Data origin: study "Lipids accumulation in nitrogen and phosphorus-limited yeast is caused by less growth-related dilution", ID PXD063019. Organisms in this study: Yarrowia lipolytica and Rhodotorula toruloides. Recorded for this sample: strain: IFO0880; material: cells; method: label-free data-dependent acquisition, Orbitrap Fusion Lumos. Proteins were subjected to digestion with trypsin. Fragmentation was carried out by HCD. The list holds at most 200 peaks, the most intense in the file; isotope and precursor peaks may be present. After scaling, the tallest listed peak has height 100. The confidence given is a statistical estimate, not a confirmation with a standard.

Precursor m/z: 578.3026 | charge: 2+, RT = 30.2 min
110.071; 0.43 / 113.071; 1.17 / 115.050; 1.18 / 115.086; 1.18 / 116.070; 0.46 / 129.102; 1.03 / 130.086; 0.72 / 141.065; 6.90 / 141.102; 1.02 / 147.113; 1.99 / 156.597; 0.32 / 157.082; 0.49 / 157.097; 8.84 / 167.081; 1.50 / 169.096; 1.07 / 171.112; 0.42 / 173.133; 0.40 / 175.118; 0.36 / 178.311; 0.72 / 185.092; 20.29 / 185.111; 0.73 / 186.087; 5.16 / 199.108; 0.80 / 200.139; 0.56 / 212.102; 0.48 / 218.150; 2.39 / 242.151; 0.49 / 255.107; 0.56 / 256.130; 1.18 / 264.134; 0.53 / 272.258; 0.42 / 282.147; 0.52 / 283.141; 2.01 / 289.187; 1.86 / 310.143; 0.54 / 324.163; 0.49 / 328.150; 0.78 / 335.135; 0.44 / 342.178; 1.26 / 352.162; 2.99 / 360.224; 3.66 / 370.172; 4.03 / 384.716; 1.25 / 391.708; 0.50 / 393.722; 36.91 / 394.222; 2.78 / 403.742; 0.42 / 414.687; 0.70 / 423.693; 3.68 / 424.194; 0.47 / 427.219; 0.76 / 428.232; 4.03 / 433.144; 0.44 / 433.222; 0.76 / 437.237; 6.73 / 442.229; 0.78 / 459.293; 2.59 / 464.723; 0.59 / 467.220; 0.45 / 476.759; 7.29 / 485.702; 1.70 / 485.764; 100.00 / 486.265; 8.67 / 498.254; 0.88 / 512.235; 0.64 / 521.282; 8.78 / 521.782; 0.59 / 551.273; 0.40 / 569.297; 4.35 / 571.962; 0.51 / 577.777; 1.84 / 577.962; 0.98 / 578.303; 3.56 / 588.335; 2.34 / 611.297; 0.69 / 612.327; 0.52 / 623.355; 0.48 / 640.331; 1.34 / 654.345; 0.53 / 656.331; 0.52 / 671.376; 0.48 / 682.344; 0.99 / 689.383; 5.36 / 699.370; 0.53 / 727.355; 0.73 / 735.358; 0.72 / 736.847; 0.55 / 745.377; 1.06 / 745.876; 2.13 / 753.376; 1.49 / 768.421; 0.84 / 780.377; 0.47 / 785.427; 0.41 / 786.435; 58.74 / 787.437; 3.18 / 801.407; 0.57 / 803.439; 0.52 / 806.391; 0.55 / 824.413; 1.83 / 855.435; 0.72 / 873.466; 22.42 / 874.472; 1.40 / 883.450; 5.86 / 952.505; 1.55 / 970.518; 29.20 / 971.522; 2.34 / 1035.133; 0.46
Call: GGAPSPTEVAAAK
Confidence: confident, 99%
Could also be: none close
Mods: none | Elemental formula: C49H82N14O18 | Calculated mass: 1154.5932 Da | Error: -2.2 ppm | Bonds covered: 11 of 12 | Measured neutral mass: 1154.591 Da
Identified fragments:
147.11: y1
218.15: y2
289.19: y3
360.22: y4
459.29: y5
588.34: y6
689.38: y7
786.44: y8
393.72: y8^2+
873.47: y9
437.24: y9^2+
970.52: y10
485.76: y10^2+
521.28: y11^2+
115.05: b2
186.09: b3
283.14: b4
370.17: b5
467.22: b6
129.10: y1-H2O
130.09: y1-NH3
200.14: y2-H2O
671.38: y7-H2O
768.42: y8-H2O
384.72: y8-H2O^2+
428.23: y9-H2O^2+
952.51: y10-H2O
476.76: y10-H2O^2+
352.16: b5-H2O
342.18: a5
569.30: p-H2O^2+
578.30: p^2+
141.10: int(AP-CO)
157.10: int(PS-CO)
167.08: int(PS-H2O)
169.10: int(AP)
171.11: int(VA)
185.09: int(PS)
199.11: int(PT)
242.15: int(VAA)
256.13: int(APS)
264.13: int(PSP-H2O)
282.15: int(PSP)
328.15: int(PTE)
427.22: int(PTEV)
498.25: int(PTEVA)
512.24: int(PSPTE)
394.22: y8^2+ isotope
486.27: y10^2+ isotope
521.78: y11^2+ isotope
787.44: y8 isotope
874.47: y9 isotope
971.52: y10 isotope